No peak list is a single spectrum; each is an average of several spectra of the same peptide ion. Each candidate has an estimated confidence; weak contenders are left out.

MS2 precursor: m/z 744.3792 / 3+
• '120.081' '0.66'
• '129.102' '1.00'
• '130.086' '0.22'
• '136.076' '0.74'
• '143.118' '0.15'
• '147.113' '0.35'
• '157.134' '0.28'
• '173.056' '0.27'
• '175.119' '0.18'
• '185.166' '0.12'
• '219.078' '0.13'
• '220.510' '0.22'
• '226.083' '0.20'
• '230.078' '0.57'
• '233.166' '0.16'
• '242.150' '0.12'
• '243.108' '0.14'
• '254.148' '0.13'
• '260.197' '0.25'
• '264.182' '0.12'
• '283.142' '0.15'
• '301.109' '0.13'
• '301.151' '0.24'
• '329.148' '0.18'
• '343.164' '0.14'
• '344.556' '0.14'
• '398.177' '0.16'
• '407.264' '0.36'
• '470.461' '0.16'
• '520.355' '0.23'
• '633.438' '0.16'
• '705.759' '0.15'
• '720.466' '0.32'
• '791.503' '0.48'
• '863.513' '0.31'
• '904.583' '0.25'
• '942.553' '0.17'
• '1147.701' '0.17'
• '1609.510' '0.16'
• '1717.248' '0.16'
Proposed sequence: DGGVSYQN[+0.9840]YVNELASLLFLK
Conf.: fairly confident
Not ruled out: DGGVSYQNYVN[+0.9840]ELASLLFLK - doubtful
Modified residues: deamidation on N8; Chemical formula: C102H155N23O33; Calculated monoisotopic mass: 2230.1158 Da; Backbone bonds with an ion: 11 of 19; Taxon: Escherichia coli; Residues whose order the peaks leave open: D1-G2, S5-E12
Peaks accounted for, assuming the first: 147.11 -> y1 +K; 260.20 -> y2 +L; 407.26 -> y3 +F; 520.36 -> y4 +L; 633.44 -> y5 +L; 720.47 -> y6 +S; 791.50 -> y7 +A; 904.58 -> y8 +L; 173.06 -> b2 +DG; 230.08 -> b3 +G; 329.15 -> b4 +V; 129.10 -> y1-H2O; 130.09 -> y1-NH3; 301.15 -> a4; 343.16 -> internal VNE; 120.08 -> imm. F; 136.08 -> imm. Y

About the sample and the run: Species sampled: Escherichia coli. Fragment ions were generated by HCD.